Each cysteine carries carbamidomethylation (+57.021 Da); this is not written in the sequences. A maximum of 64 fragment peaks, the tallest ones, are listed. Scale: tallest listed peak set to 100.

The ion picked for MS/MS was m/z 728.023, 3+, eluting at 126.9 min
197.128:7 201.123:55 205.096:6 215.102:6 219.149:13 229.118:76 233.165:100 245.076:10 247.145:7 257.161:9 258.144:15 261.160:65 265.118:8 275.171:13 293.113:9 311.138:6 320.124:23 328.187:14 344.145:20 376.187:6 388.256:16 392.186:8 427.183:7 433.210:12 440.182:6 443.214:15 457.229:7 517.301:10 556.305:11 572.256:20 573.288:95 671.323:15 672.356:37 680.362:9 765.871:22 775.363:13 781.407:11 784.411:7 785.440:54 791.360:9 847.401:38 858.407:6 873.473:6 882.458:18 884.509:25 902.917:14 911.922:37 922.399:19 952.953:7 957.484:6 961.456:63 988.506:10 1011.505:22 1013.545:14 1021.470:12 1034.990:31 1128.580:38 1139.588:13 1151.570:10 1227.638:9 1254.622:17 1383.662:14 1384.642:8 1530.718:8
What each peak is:
275.171	y2
388.256	y3
517.301	y4
680.362	y5
781.407	y6
882.458	y7
1011.505	y8
1139.588	y9
1254.622	y10
1383.662	y11
1530.718	y12
765.871	y12²⁺
847.401	y13²⁺
911.922	y14²⁺
961.456	y15²⁺
1034.990	y16²⁺
261.160	b2
257.161	y2-H2O
258.144	y2-NH3
902.917	y14-H2O²⁺
952.953	y15-NH3²⁺
1384.642	b11-NH3
233.165	a2
219.149	FV-CO internal
245.076	ED internal
247.145	FV internal
265.118	TY internal
293.113	EY internal
311.138	YF internal
376.187	FVE internal
440.182	EYF internal
Call: IFVEYFEDKETTYELQK (0.99)
Mods: none; Formula: C102H148N20O33; Monoisotopic mass: 2181.0518 Da; Matched intensity: 48%; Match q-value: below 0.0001; Protein match: DUF1122 domain-containing protein (aq_1966, O67778); Position in protein: 97-113; Species: Aquifex aeolicus; Precursor neutral mass: 2181.047 Da; Order not fixed by the main ion series: Q16-K17
Probably mixed in: DLVDEVIVPAEEK, 2+, precursor 728.38. Ions: b2 229.118, b3 328.187, b4 443.214, b5 572.256, y5 573.288, b6 671.323, y6 672.356, b7 784.411, y7 785.440, y8 884.509, y9 1013.545, y10 1128.580, y11 1227.638

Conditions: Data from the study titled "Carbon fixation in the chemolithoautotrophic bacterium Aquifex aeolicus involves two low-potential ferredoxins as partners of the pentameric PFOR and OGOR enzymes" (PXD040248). The sample material stems from Aquifex aeolicus. Sample details: strain: VF5; material: cells; medium: SME mineral medium with thiosulfate under H2/CO2; time: late exponential phase; extract: total protein extract (5% SDS), S-Trap digestion. Digestion was done with trypsin. Which instrument and fragmentation? Q Exactive and HCD.